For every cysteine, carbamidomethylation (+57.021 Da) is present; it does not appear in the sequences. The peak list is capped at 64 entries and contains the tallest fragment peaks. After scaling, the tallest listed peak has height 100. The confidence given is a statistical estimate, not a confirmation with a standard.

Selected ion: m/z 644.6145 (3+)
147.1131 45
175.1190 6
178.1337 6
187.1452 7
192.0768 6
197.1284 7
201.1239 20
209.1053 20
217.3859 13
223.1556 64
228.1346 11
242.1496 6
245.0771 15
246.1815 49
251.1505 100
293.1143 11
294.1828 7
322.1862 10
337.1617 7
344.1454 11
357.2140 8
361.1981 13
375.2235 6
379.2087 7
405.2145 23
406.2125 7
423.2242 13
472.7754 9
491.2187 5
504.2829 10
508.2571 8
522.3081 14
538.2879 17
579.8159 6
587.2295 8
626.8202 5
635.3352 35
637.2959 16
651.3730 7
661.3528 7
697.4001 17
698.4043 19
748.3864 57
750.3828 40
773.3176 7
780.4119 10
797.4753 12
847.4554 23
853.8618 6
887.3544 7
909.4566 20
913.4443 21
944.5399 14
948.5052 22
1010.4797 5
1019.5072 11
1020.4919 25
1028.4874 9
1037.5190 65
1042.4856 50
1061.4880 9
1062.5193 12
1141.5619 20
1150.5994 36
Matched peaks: 175.1190: y1, 209.1053: b2, 337.1617: b3, 587.2295: y4, 773.3176: y5, 853.8618: y13-17^2, 887.3544: y6
Top candidate: AHQLVM[+15.9949]EGYNWCHDR 90%
Modified residues: oxidation on M6 | Chemical formula: C82H118N26O25S2 | Precursor mass error: +0.7 ppm | Matched intensity: 5% | Bonds covered: 6 of 14 | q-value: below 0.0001 | Neutral mass: 1930.822 Da
Apparently also in the isolation window: HLQEEIYEVK, 2+, precursor 644.33. Ions: 147.1131: y1, 246.1815: y2, 251.1505: b2, 375.2235: y3, 379.2087: b3, 538.2879: y4, 637.2959: b5, 651.3730: y5, 750.3828: b6, 780.4119: y6, 909.4566: y7, 913.4443: b7, 1037.5190: y8, 1042.4856: b8, 1150.5994: y9

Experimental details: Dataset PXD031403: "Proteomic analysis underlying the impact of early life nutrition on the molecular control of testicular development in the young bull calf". Taxon: Bos taurus. Testis tissue homogenized, digested with PreOmics iST kit; label-free DDA on Q Exactive HF-X with M-Class UPLC, C18 column, 85 min gradient. Sample conditions: material: testes parenchyma. The proteins were cleaved with trypsin. How were the ions fragmented? By HCD.